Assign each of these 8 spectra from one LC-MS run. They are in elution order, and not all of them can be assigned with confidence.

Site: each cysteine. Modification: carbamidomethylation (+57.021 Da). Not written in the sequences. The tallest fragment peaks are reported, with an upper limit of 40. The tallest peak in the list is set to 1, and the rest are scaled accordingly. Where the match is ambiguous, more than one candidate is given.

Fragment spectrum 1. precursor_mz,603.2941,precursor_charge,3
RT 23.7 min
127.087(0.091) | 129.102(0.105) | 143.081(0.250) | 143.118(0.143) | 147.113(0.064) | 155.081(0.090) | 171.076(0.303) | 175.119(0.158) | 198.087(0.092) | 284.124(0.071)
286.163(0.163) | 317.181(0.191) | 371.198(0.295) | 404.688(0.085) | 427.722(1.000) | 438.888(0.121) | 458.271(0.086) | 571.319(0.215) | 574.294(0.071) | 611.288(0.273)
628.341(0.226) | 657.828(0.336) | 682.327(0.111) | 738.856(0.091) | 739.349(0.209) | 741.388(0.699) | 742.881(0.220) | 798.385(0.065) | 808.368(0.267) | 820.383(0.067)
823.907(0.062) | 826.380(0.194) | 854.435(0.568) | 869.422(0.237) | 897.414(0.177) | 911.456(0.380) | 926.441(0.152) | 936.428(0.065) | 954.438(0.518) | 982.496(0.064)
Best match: RGPNGEAGSAGP[Oxidation]P[Oxidation]GP[Oxidation]P[Oxidation]GLR - 0.75
Identified fragments: int(GP-CO) (127.087), int(GP[Oxidation]-CO) (143.081), int(GP) (155.081), int(GP[Oxidation]) (171.076), y1 (175.119), int(GP[Oxidation]P[Oxidation]) (284.124), y5++ (286.163), y7++ (371.198), b9-H2O++ (404.688), y8++ (427.722), y4 (458.271), y5 (571.319), b6 (611.288), y6 (628.341), b7 (682.327), b8 (739.349), y7 (741.388), a9 (798.385), b9-H2O (808.368), b9 (826.380), y8 (854.435), a10 (869.422), b10 (897.414), y9 (911.456), a11 (926.441), b11-H2O (936.428), b11 (954.438), y10 (982.496)

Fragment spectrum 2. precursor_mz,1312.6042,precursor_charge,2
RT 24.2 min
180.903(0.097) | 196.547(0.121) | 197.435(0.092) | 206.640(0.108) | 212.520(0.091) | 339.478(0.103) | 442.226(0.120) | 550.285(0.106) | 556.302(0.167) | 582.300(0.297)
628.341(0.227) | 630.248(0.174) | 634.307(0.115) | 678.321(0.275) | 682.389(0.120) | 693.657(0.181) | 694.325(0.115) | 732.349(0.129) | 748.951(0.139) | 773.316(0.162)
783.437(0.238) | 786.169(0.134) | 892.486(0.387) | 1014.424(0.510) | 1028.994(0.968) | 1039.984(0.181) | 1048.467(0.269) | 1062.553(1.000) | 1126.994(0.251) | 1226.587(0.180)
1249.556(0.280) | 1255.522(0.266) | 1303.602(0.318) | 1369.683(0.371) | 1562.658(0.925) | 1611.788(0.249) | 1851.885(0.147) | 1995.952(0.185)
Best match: GDRGENGSP[Oxidation]GAP[Oxidation]GAP[Oxidation]GHP[Oxidation]GPP[Oxidation]GPVGPAGK - 0.35
Identified fragments: y8 (682.389), b8 (773.316), y10 (892.486), b11 (1014.424), y12 (1062.553), b25++ (1126.994), y27++ (1226.587), b14 (1255.522), prec-H2O++ (1303.602), y15 (1369.683), b17 (1562.658), y21 (1851.885), y23 (1995.952)

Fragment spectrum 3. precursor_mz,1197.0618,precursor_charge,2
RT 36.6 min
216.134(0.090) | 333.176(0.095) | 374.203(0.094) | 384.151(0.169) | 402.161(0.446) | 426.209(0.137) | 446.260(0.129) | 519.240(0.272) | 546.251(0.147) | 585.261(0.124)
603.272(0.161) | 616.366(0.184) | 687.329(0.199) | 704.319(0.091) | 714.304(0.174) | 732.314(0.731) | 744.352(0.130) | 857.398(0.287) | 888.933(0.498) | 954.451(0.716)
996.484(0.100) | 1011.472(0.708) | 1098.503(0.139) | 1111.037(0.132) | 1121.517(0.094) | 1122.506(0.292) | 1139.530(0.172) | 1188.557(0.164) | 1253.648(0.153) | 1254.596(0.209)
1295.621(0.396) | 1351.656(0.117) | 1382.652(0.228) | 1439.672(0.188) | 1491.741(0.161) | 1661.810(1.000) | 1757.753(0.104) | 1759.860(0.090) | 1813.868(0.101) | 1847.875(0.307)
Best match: none found

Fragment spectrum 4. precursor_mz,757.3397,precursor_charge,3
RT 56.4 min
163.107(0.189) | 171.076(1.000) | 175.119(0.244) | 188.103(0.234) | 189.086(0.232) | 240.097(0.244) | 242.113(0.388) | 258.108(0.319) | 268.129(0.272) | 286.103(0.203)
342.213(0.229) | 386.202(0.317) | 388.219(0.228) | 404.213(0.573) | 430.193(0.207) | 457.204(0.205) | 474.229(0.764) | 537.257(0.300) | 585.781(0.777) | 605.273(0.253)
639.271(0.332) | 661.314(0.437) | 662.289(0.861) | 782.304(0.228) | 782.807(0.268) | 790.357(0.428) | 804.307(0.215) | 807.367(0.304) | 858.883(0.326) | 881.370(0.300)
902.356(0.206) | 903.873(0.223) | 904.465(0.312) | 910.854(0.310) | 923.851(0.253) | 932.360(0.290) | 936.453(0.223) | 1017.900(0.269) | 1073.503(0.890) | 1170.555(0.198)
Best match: GSP[Oxidation]GPSGTP[Oxidation]GDTGPP[Oxidation]GLQGMP[Oxidation]GER - 0.40
Identified fragments: int(P[Oxidation]G) (171.076), y1 (175.119), b3-H2O (240.097), int(GPS) (242.113), b3 (258.108), int(P[Oxidation]GP) (268.129), int(P[Oxidation]GD) (286.103), y4-NH3 (457.204), y4 (474.229), y10++ (537.257), y11++ (585.781), y5 (605.273), b8-H2O (639.271), y6 (662.289), y7 (790.357), y16++ (807.367), y10 (1073.503), y11 (1170.555)

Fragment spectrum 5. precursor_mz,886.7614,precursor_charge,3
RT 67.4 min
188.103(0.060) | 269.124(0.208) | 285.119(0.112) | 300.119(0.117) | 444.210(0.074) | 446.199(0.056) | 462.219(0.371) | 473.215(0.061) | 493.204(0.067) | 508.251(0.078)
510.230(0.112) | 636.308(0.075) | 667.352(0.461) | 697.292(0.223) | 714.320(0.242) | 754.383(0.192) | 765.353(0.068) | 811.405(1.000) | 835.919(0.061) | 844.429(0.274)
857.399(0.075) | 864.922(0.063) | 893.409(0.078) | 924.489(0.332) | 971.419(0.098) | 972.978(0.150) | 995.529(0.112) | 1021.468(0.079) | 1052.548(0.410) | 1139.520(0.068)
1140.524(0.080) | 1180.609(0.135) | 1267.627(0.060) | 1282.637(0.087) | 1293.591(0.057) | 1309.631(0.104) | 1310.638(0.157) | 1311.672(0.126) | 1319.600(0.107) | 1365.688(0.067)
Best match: GFPGNP[Oxidation]GAP[Oxidation]GSPGPAGQQGAIGSP[Oxidation]GPAGPR - 0.30
Identified fragments: int(PGN) (269.124), int(GNP[Oxidation]) (285.119), b5 (473.215), int(PGPAGQ) (508.251), int(PGNP[Oxidation]GA) (510.230), y7 (667.352), b8-NH3 (697.292), b8 (714.320), y8 (754.383), y9 (811.405), y19-NH3++ (835.919), y19++ (844.429), y10 (924.489), b11 (971.419), y22++ (972.978), y11 (995.529), y12 (1052.548), y13 (1180.609), b15 (1293.591), y15 (1365.688)

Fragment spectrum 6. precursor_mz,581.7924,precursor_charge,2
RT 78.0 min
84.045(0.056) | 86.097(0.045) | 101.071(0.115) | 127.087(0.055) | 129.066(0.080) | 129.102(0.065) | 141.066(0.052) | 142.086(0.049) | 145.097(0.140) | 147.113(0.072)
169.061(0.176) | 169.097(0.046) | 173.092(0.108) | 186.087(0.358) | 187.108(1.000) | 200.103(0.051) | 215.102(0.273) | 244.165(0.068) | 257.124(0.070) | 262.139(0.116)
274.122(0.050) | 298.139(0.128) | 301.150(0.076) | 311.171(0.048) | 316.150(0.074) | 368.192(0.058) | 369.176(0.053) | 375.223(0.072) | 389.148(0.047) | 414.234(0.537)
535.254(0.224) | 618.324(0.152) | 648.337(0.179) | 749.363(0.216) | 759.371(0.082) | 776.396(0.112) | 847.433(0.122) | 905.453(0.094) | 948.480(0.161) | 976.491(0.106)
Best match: N[Deamidated]VTAQICIDK - 0.98
Formula: C48H83N13O18S; Calculated mass: 1161.5700 Da; Error: +0.2 ppm; Bond coverage: 8 of 9; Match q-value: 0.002; Protein: Collagen alpha-1(VI) chain (COL6A1, P12109)
Identified fragments: immonium Q-NH3 (84.045), immonium L/I (86.097), immonium Q (101.071), y1-H2O (129.102), int(TA-CO) (145.097), y1 (147.113), int(TA) (173.092), a2 (187.108), int(AQ) (200.103), b2 (215.102), y2 (262.139), int(IC) (274.122), b3-H2O (298.139), int(TAQ) (301.150), b3 (316.150), b4-H2O (369.176), y3 (375.223), int(CID) (389.148), int(TAQI) (414.234), y4 (535.254), y5 (648.337), y6-NH3 (759.371), y6 (776.396), y7 (847.433), y8 (948.480)

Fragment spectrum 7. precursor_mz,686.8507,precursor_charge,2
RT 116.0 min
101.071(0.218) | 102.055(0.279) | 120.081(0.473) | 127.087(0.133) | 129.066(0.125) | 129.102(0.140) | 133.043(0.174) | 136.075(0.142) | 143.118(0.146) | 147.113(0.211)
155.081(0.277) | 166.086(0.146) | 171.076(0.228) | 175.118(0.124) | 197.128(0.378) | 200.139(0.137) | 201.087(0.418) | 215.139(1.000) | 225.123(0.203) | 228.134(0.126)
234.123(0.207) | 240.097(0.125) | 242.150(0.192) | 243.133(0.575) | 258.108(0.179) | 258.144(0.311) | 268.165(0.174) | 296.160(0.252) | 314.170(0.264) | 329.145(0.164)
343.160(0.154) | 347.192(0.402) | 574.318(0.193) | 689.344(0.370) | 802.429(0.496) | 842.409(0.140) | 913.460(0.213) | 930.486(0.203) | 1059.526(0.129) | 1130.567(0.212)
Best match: ELAEQLDNIAEK - 0.99
Formula: C58H97N15O23; Calculated mass: 1371.6882 Da; Error: -1.0 ppm; Bond coverage: 8 of 11; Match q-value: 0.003; Protein: Collagen alpha-3(VI) chain (COL6A3, P12111); Peptide ends: one end was not made by the enzyme
Identified fragments: immonium Q (101.071), a1 (102.055), y1-H2O (129.102), y1 (147.113), int(NI-CO) (200.139), int(AE) (201.087), a2 (215.139), b2-H2O (225.123), int(NI) (228.134), int(EQ-H2O) (240.097), int(QL) (242.150), b2 (243.133), int(EQ) (258.108), y2-H2O (258.144), b3-H2O (296.160), b3 (314.170), int(AEQ) (329.145), int(LDN) (343.160), y3 (347.192), y5 (574.318), y6 (689.344), y7 (802.429), y8-NH3 (913.460), y8 (930.486), y9 (1059.526), y10 (1130.567)

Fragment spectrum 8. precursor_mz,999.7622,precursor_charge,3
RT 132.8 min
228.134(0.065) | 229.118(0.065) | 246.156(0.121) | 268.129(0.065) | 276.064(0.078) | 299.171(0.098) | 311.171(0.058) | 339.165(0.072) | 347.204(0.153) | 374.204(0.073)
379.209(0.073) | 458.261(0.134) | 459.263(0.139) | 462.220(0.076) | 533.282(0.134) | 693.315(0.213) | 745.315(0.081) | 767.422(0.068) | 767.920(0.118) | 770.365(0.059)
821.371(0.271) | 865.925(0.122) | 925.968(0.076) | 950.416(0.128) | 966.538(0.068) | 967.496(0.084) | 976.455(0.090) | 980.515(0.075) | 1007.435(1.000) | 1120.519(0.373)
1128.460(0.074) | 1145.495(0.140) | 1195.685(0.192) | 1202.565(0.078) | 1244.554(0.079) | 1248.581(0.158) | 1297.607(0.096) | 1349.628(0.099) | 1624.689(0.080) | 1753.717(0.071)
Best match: AQVSNEDCLQVEN[Deamidated]CTQLGEQCWTAR - 0.90
Formula: C120H189N37O47S3; Calculated mass: 2996.2699 Da; Error: -1.7 ppm; Bond coverage: 14 of 24; Protein: Prostate stem cell antigen (PSCA, O43653)
Identified fragments: int(QV) (228.134), int(VE) (229.118), y2 (246.156), int(DC) (276.064), b3 (299.171), y3 (347.204), y4 (533.282), y5 (693.315), y6 (821.371), y7 (950.416), y8 (1007.435), y9 (1120.519), b10-NH3 (1128.460), b10 (1145.495), b11 (1244.554), y10 (1248.581), y11 (1349.628), y13 (1624.689), y14 (1753.717)

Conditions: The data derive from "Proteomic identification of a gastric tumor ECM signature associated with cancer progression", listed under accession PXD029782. Organism: Homo sapiens. Conditions of this sample: material: normal distant gastric mucosa ECM (decellularized); clinical group: gastric adenocarcinoma patient. The proteins underwent trypsin digestion. Instrument: Q Exactive, HCD.